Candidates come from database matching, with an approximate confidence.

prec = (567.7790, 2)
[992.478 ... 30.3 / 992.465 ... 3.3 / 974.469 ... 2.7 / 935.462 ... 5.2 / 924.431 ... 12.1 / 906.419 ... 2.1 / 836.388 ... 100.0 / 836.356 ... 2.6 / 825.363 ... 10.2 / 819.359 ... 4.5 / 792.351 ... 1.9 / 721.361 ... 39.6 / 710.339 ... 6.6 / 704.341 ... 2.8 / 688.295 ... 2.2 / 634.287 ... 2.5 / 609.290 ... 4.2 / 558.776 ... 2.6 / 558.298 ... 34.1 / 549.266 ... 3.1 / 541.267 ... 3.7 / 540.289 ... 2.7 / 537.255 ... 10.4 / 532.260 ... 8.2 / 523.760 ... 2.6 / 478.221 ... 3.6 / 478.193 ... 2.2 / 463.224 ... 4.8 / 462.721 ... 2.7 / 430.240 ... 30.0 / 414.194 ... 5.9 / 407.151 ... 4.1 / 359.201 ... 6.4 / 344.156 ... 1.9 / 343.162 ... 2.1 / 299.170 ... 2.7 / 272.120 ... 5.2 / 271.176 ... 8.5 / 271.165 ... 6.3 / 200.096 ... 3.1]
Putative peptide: AAGVDYQASPR - secure
Chemical formula: C48H75N15O17 | Theoretical neutral mass: 1133.5465 Da | Precursor mass error: -2.7 ppm | Residues whose order the peaks leave open: S9-R11
Peak identities: 359.20 (y3); 430.24 (y4); 558.30 (y5); 721.36 (y6); 836.39 (y7); 935.46 (y8); 992.48 (y9); 532.26 (y10(2+)); 299.17 (b4); 414.19 (b5); 540.29 (y5-H2O); 541.27 (y5-NH3); 704.34 (y6-NH3); 819.36 (y7-NH3); 974.47 (y9-H2O); 688.30 (b7-NH3); 271.18 (a4); 558.78 (prec-H2O(2+)); 343.16 (int AGVD); 478.19 (int DYQA)

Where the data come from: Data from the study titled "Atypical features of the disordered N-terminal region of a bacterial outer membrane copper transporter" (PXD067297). Taxonomy: Caulobacter vibrioides NA1000. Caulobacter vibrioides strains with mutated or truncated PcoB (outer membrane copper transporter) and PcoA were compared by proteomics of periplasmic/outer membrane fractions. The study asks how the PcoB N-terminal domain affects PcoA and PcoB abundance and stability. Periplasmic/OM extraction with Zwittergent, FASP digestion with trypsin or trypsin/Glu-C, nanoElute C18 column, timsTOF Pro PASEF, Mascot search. Conditions of this sample: strain: NA1000; medium: PYE. The proteins had been digested by trypsin. Data were collected on timsTOF Pro.